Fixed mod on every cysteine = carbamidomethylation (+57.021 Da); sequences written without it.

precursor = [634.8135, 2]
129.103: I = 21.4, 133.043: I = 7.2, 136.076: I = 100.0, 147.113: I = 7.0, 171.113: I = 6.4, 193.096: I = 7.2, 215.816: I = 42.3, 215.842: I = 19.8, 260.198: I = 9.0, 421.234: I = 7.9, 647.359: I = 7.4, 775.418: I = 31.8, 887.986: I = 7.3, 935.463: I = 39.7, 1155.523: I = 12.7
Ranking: {"LGYCGDTEILK": "99%"}
Modified residues: only the fixed ones; Molecular formula: C55H89N13O19S; Matched intensity: 72%; Organism: Streptococcus mutans; Neutral mass: 1267.612 Da; Order not fixed by the main ion series: G5-I9
Fragment matches: 147.113 y1 +K, 260.198 y2 +L, 775.418 y7, 935.463 y8 +C, 1155.523 y10 +GY, 171.113 b2 +LG, 129.103 y1-H2O, 133.043 imm(C(cam)), 136.076 imm(Y)

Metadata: This one is from Streptococcus mutans serotype C. Recorded for this sample: material: cytoplasmic membrane; medium: Terleckyj defined medium; genotype: sfp deletion. Enzyme used for proteolysis: trypsin. Acquisition was done on Q Exactive HF.